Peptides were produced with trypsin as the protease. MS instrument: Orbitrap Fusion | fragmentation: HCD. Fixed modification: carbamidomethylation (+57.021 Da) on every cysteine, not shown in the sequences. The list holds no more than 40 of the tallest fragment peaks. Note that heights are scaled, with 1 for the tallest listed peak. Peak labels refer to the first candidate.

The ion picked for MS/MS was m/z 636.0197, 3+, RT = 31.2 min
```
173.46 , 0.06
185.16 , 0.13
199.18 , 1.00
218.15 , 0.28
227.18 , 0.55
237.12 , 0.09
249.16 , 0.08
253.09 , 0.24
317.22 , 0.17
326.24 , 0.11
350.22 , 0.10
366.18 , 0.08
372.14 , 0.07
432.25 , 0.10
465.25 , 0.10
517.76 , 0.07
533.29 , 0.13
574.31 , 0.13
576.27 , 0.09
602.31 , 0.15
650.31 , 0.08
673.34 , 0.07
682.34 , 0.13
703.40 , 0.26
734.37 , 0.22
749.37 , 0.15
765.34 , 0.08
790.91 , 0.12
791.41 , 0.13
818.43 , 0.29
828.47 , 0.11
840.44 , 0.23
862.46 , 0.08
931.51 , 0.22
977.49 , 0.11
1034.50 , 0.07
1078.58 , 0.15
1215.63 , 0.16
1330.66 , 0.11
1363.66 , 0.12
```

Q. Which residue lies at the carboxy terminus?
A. K (lysine).

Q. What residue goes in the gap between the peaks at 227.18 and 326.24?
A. The peaks are 99.06 apart, matching valine (V) with residue mass 99.07.

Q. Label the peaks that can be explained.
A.
199.18 → a2
218.15 → y2
227.18 → b2
253.09 → internal HD
317.22 → y3
326.24 → b3
350.22 → internal VIH
366.18 → internal IHD
432.25 → y4
465.25 → internal VIHD
533.29 → y5
703.40 → y7
734.37 → y13²⁺
790.91 → y14²⁺
791.41 → y14²⁺ isotope
818.43 → y8
828.47 → b7
840.44 → y15²⁺
931.51 → y9
1078.58 → y10
1215.63 → y11
1330.66 → y12

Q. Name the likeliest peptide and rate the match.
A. LIVIHDHFLDGLTDVAK
Conf.: confident
Not ruled out: -